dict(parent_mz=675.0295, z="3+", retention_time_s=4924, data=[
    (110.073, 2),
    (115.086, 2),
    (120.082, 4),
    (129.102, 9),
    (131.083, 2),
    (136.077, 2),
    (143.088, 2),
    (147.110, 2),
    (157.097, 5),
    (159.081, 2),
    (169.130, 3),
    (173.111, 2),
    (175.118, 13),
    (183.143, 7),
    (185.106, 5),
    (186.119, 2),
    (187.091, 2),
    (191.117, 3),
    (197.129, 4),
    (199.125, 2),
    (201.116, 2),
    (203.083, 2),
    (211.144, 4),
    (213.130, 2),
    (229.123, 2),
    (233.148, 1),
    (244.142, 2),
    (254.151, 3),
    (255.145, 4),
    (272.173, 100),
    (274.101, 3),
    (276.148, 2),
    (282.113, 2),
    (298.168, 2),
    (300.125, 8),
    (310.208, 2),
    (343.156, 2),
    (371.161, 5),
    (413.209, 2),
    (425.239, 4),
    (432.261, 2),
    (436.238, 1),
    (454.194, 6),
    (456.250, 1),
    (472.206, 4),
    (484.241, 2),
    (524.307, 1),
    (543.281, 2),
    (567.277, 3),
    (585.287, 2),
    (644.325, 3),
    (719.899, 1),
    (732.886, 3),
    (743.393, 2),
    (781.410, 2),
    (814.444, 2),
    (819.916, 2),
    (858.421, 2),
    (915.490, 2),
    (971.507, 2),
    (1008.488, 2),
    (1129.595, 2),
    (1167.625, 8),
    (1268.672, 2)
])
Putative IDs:
- LPSDATPVLDVTGKELDPR: 0.99
PTMs: none
Chemical formula: C88H147N23O31
Mass error: +1.6 ppm
Explained intensity: 54%
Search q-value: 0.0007
Precursor neutral mass: 2022.067 Da
Stretches of unproven order: L1-P2, S3-D4, P7-V8, D10-V11, G13-D17
Annotation: 175.118 [y1], 197.129 [PV internal], 211.144 [b2], 255.145 [y2-NH3], 272.173 [y2], 274.101 [SDA internal], 413.209 [b4], 425.239 [PVLD internal], 472.206 [PSDAT internal], 484.241 [b5], 524.307 [PVLDV internal], 567.277 [b6-H2O], 585.287 [b6], 719.899 [y13^2+], 781.410 [b8], 814.444 [y7], 915.490 [y8], 1129.595 [y10]

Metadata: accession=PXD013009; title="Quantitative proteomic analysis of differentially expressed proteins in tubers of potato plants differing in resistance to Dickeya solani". Material from Solanum tuberosum was analysed. Recorded for this sample: material: tuber tissue. The peptides result from digestion with trypsin. Acquired on Q Exactive.